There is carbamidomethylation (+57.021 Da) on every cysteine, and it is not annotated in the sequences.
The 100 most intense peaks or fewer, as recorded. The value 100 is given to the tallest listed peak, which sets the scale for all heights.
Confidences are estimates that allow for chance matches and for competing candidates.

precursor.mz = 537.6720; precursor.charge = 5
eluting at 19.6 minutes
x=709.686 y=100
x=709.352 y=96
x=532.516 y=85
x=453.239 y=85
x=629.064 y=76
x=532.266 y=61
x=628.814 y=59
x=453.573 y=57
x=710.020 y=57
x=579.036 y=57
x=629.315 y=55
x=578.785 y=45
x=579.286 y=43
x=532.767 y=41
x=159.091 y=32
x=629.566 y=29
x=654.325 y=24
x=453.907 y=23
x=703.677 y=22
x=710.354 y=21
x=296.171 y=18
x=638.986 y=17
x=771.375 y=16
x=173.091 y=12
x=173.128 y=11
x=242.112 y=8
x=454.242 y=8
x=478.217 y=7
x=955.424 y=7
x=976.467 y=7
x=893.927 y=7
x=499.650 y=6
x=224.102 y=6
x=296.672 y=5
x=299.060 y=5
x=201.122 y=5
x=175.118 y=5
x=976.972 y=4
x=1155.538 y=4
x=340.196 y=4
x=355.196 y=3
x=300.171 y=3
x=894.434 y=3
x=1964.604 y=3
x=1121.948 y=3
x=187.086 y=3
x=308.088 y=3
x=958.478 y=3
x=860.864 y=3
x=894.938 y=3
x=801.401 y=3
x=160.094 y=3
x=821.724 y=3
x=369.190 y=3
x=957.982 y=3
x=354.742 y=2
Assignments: 175.118 = y_1 | 296.171 = y_4 2+ | 893.927 = y_15 2+ | 957.982 = y_16 2+ | 638.986 = y_16 3+ | 709.352 = y_18 3+ | 771.375 = y_19 3+ | 173.091 = b_2 | 242.112 = b_3-H2O | 355.196 = b_4-H2O | 340.196 = int PNK | 159.091 = W immonium | 160.094 = W immonium 13C | 296.672 = y_4 2+ 13C | 709.686 = y_18 3+ 13C | 710.020 = y_18 3+ 13C2 | 710.354 = y_18 3+ 13C3 | 894.434 = y_15 2+ 13C | 894.938 = y_15 2+ 13C2 | 958.478 = y_16 2+ 13C
Putative IDs:
1. ATSLWPNKGEQDQRPAQGEPYRR - good
Elemental formula: C115H178N38O37
Error: +0.8 ppm
Source protein: Cholesterol oxidase (MSMEG_1604, A0QSU5)
Observed mass: 2683.324 Da
Order taken from the database: A1-T2, S3-L4, P6-N7, G9-E19, P20-R22

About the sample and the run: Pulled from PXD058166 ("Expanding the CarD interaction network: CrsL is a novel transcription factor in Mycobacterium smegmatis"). Material from Mycolicibacterium smegmatis was analysed. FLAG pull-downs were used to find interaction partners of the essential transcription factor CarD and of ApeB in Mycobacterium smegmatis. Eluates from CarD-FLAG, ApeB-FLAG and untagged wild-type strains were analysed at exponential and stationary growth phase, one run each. Proteins were cut into peptides with trypsin. These are HCD spectra acquired on Orbitrap Fusion Lumos.